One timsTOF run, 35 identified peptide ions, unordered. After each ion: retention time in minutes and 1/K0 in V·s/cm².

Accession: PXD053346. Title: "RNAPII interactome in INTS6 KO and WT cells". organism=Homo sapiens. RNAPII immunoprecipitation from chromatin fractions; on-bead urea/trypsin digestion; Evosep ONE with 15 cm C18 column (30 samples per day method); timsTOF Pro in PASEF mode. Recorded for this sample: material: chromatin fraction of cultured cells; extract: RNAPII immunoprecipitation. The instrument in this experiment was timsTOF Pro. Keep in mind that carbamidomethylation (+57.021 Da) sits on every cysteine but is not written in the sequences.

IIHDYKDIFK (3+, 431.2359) RT 20.6 min; 1/K0 = 0.721
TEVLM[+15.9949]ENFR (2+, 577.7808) RT 19.2 min; 1/K0 = 0.882
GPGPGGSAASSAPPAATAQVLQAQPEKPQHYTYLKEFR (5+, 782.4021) RT 24.1 min; 1/K0 = 0.973
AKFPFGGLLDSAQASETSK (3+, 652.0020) RT 31.3 min; 1/K0 = 0.855
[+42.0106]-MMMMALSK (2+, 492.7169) RT 41.8 min; 1/K0 = 0.828
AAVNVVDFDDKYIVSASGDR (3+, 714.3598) RT 28.8 min; 1/K0 = 0.946
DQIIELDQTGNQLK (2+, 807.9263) RT 25.7 min; 1/K0 = 1.029
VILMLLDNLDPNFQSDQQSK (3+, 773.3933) RT 42.6 min; 1/K0 = 0.903
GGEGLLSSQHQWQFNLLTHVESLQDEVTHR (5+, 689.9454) RT 38.5 min; 1/K0 = 0.915
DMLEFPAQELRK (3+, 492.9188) RT 27.8 min; 1/K0 = 0.770
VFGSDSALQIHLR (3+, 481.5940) RT 26.2 min; 1/K0 = 0.776
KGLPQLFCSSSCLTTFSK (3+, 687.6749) RT 30.8 min; 1/K0 = 0.859
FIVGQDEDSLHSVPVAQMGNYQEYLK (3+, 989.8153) RT 33.9 min; 1/K0 = 1.028
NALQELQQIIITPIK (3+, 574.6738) RT 42.8 min; 1/K0 = 0.811
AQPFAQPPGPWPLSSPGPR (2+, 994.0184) RT 32.9 min; 1/K0 = 1.124
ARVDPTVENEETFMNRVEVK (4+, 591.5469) RT 23.6 min; 1/K0 = 0.848
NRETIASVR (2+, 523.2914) RT 8.5 min; 1/K0 = 0.833
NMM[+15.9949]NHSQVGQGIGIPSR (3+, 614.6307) RT 16.8 min; 1/K0 = 0.813
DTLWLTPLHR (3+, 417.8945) RT 30.2 min; 1/K0 = 0.704
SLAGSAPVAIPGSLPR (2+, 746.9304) RT 28.7 min; 1/K0 = 0.996
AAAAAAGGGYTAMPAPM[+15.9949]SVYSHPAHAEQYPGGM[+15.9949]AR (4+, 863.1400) RT 19.3 min; 1/K0 = 0.984
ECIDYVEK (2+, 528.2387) RT 14.4 min; 1/K0 = 0.860
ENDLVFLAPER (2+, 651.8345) RT 30.7 min; 1/K0 = 0.896
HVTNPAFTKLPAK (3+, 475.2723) RT 14.0 min; 1/K0 = 0.800
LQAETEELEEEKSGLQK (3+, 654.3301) RT 17.1 min; 1/K0 = 0.871
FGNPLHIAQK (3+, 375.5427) RT 18.4 min; 1/K0 = 0.736
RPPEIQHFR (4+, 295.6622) RT 10.6 min; 1/K0 = 0.652
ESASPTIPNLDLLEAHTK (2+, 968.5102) RT 31.4 min; 1/K0 = 1.140
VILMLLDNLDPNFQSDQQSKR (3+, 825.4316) RT 40.4 min; 1/K0 = 0.919
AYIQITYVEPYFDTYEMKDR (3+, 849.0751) RT 36.0 min; 1/K0 = 1.015
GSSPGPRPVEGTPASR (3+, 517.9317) RT 9.2 min; 1/K0 = 0.749
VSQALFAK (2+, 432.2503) RT 16.8 min; 1/K0 = 0.776
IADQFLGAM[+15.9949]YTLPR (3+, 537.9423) RT 31.4 min; 1/K0 = 0.829
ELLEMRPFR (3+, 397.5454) RT 25.2 min; 1/K0 = 0.756
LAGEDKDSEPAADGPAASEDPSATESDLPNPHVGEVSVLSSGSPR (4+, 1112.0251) RT 26.1 min; 1/K0 = 0.972